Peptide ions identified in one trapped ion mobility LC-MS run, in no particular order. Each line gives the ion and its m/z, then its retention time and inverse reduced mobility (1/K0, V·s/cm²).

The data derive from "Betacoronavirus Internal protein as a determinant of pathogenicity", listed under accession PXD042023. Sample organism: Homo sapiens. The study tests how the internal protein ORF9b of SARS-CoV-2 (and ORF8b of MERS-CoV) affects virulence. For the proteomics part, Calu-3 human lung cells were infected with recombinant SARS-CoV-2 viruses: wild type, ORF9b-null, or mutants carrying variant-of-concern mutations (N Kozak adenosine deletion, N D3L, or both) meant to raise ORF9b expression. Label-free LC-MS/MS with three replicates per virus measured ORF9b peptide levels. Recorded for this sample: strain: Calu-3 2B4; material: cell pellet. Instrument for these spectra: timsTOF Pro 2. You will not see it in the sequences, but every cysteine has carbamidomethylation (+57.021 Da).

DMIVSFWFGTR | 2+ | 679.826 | 52.8 min | 0.961
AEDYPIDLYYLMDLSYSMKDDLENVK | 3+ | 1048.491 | 56.0 min | 1.103
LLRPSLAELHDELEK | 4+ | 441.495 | 35.6 min | 0.806
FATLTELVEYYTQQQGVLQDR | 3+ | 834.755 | 54.4 min | 1.025
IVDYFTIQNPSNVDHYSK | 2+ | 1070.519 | 37.3 min | 1.241
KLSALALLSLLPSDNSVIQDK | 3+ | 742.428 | 51.7 min | 0.943
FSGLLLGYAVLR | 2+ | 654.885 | 49.3 min | 0.977
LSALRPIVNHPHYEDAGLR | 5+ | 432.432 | 26.5 min | 0.810
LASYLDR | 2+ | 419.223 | 20.0 min | 0.770
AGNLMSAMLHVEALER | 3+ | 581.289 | 44.2 min | 0.852
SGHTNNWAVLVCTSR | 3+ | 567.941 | 30.0 min | 0.864
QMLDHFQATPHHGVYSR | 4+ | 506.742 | 20.6 min | 0.825
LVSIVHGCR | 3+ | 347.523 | 15.9 min | 0.722
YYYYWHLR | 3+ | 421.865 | 33.1 min | 0.761
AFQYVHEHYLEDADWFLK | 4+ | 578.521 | 43.4 min | 0.818
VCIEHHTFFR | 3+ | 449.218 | 21.2 min | 0.793
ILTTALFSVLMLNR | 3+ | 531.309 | 55.0 min | 0.873
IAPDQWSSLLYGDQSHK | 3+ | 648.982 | 41.1 min | 0.893
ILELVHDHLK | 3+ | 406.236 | 26.1 min | 0.733
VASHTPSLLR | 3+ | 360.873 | 16.9 min | 0.737
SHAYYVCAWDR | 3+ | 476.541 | 25.2 min | 0.758